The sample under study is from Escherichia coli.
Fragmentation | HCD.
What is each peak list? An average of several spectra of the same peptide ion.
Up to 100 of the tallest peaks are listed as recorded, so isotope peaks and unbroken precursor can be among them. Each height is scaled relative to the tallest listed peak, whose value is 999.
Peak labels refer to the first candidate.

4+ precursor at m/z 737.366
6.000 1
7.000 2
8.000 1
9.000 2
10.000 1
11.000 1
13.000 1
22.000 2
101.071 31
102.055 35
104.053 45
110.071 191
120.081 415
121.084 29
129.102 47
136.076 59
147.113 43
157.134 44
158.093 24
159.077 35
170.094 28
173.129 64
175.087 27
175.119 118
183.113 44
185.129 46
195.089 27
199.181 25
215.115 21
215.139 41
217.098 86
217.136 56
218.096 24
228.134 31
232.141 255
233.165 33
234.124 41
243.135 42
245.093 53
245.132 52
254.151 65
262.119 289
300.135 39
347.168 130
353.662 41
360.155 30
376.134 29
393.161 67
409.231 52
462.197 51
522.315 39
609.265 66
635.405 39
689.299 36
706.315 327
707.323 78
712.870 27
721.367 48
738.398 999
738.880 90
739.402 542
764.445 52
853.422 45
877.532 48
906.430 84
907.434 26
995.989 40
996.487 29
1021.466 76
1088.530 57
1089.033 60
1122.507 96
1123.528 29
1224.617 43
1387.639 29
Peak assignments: y1 at 175.119 | y2 at 232.141 | y3 at 347.168 | y4 at 462.197 | y5 at 609.265 | y6 at 706.315 | y6^2+ at 353.662 | y8 at 906.430 | y9 at 1021.466 | y10 at 1122.507 | b2 at 262.119 | y1-NH3 at 158.093 | y2-NH3 at 215.115 | b2-NH3 at 245.093 | b11-H2O at 1088.530 | a2 at 234.124 | precursor-CH4SO^4+ at 721.367 | LA-CO internal at 157.134 | AS internal at 159.077 | LA internal at 185.129 | GH internal at 195.089 | PF-CO internal at 217.136 | GGL internal at 228.134 | PF internal at 245.132 | PFD internal at 360.155 | imm(Q) at 101.071 | imm(M) at 104.053 | imm(H) at 110.071 | imm(F) at 120.081 | imm(F) 13C at 121.084 | y6 13C at 707.323 | y8 13C at 907.434 | y10 13C at 1123.528
Peptide: FNM[Oxidation]LASIGQGAGGLLLAGHTDTVPFDDGR
Reliability: 85%
Other candidates: FNMLASIGQGAGGLLLAGH[Oxidation]TDTVPFDDGR, 5%
Matched intensity: 50%
Bonds covered: 10 of 28
Residues the ladder does not order: F1-N2, M3-H19, T22-V23